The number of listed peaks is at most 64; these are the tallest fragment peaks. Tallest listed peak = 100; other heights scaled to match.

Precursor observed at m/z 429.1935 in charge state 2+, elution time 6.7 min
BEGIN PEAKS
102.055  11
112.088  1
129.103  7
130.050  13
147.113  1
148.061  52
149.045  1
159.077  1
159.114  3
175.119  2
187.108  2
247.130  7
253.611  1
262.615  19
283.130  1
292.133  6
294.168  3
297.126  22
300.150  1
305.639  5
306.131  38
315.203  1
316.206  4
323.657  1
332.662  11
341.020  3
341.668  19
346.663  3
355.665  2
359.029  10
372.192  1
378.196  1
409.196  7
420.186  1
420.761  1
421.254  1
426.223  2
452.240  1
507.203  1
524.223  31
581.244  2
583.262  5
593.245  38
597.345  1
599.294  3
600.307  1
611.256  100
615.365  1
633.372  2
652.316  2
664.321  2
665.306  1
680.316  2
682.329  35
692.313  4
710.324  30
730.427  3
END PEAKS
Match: RHDDSVE (confidence 0.99)
Modifications: none
Precursor error: +5.8 ppm
Intensity explained: 80%
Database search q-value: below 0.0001
Protein: Alanine racemase (alr, Q72DH4)
Position in protein: 370-376
Species: Nitratidesulfovibrio vulgaris
Stretches of unproven order: R1-H2
Assigned peaks: b5 at 611.256, y1 at 148.061, b5++ at 306.131, b5-H2O at 593.245, a6 at 682.329, b4 at 524.223, b6 at 710.324, b5-H2O++ at 297.126, b4++ at 262.615, y1-H2O at 130.050, immonium E at 102.055, y2 at 247.130, b3 at 409.196, a5 at 583.262, b6-H2O at 692.313, int SV-CO at 159.114, b2 at 294.168, b6-H2O++ at 346.663, b6++ at 355.665, int SV at 187.108, immonium R-NH3 at 112.088, b4-H2O++ at 253.611, precursor-H2O++ at 420.186

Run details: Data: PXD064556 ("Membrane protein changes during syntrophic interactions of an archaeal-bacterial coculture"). Species in the dataset: Nitratidesulfovibrio vulgaris str. Hildenborough and Methanococcus maripaludis S2. The proteins underwent trypsin digestion. The mass spectrometer used was Orbitrap Exploris 480, with HCD as the fragmentation method.